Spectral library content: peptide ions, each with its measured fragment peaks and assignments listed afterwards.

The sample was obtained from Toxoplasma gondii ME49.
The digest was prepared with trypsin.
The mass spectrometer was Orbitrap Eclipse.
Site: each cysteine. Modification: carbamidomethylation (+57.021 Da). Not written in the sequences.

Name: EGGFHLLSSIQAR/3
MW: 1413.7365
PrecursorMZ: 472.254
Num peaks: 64
110.07 178 H immonium
120.08 309 F immonium
129.10 302
136.08 200
147.11 103
155.08 73
158.09 67 y1-NH3
159.09 304
169.06 70 b2-H2O
170.06 147
173.13 446
175.12 417 y1
183.11 105
185.17 169
187.14 489
199.18 641
201.12 215
213.16 87
215.14 110
226.12 73
227.18 100
228.13 98
233.13 76
246.16 174 y2
255.15 153
260.20 104
272.17 177
288.21 69
357.19 118 y3-NH3
358.14 70
371.23 368
374.22 699 y3
419.24 145
444.30 68
474.29 86
480.26 91
482.22 242
487.30 195 y4
505.25 77
510.21 567 b5-H2O
515.33 335
527.36 88
574.33 270 y5
595.30 107
614.40 90
618.34 95
623.30 611 b6-H2O
630.36 347
643.35 113 y12^2+
644.39 219
658.41 68
661.36 396 y6
716.39 318
717.39 999
729.43 583
731.43 228
736.38 255 b7-H2O
741.44 458
743.44 440
774.45 161 y7
805.40 158
830.48 210
874.43 152
892.45 142
Match probability: 99%

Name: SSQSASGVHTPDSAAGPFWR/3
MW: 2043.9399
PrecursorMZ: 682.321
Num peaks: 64
110.07 107 H immonium
120.08 57 F immonium
129.07 54
129.10 39
133.70 31
136.08 35
147.08 69 a2
151.88 34
159.08 62
159.11 38
175.07 43 b2
175.12 137 y1
187.11 42
190.37 36
229.12 46
239.11 41
240.13 188
246.11 45 int(SAS)
268.17 57
285.12 62 b3-H2O
303.13 64 b3
309.16 87
327.13 47
327.17 181
345.18 75
377.19 45
399.23 41
408.23 169
426.24 112
444.25 75
448.25 59
490.26 132
539.26 65
552.27 51 y10^2+
605.32 51 y4
611.32 51
612.30 69
619.30 67
622.29 56
650.35 182
654.37 67
662.33 285 y5
671.82 63
720.36 148
733.38 138 y6
774.39 48
783.88 68 y15-H2O^2+
792.89 85 y15^2+
803.39 49
819.40 93 y16-H2O^2+
821.40 691
862.91 140 y17-H2O^2+
871.92 231 y17^2+
873.47 75
891.45 100 y8
902.44 48
920.47 999
927.44 82 y18-NH3^2+
937.46 92
1019.54 300
1103.53 606 y10
1106.57 462
1204.58 190 y11
1205.63 59
Match probability: 99%

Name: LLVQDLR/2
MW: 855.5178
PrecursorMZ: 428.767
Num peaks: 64
84.04 30 Q-NH3 immonium
84.08 27
86.10 999 L/I immonium
101.07 20 Q immonium
110.07 25
112.09 15 R-NH3 immonium
115.09 24
116.07 17
120.08 57
126.05 16
129.10 29
136.08 80
143.12 36
158.09 36 y1-NH3
171.11 15
175.12 150 y1
181.52 33
185.16 62 int(LV-CO)
199.18 443 a2
212.14 25
213.16 15 int(LV)
227.18 180 b2
228.13 28 int(VQ)
229.12 13 int(DL)
233.13 24
244.09 18 int(QD)
255.15 73
261.12 18
266.65 40
271.18 29 y2-NH3
272.17 60
280.17 30
288.20 600 y2
315.17 77
322.19 15
343.16 37 int(VQD)
358.18 19
371.20 85
386.20 19 y3-NH3
403.23 83 y3
414.25 16
435.24 27
442.24 189
456.24 14
513.31 117
514.26 37 y4-NH3
523.34 13
531.20 14
531.29 280 y4
539.27 21
541.31 248
569.31 14
612.32 19
613.33 40 y5-NH3
622.40 22
626.40 66
629.34 160
630.35 874 y5
631.35 29
644.38 17
654.39 58
686.33 49
743.44 213 y6
757.36 20
Match probability: 99%

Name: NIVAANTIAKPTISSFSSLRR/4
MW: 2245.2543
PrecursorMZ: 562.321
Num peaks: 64
120.08 192 F immonium
129.10 442
130.09 95
136.08 231
143.12 96
147.11 140
155.12 135
171.11 114
181.52 92
183.11 138
185.16 170
200.14 842 a2
207.11 999
226.16 96
228.13 203 b2
235.08 167
235.11 91
249.16 134
367.20 129
456.21 353
480.28 85
519.97 167
525.29 150
551.29 161
576.32 120
593.34 140 y16^3+
594.01 114
617.02 167 y17^3+
623.36 168
625.85 581 y11^2+
639.35 109
640.70 285 y18^3+
646.36 102
666.02 87
668.35 93
671.70 383
673.72 188 y19^3+
674.05 313 y19^3+ M+1
689.41 94
689.90 256 y12^2+
690.30 114
698.39 113
704.86 281
725.41 722 y13^2+
736.89 303
737.39 404
779.44 181 b8-H2O
781.96 348 y14^2+
786.39 325
790.45 241
799.44 348
832.48 226 y15^2+
832.98 277 y15^2+ M+1
836.46 160
852.46 85 y7
880.99 88 y16-NH3^2+
889.51 482 y16^2+
894.48 189
912.53 196
916.52 87 y17-NH3^2+
925.02 185 y17^2+
966.02 87
1049.57 98
1245.71 127
Match probability: 99%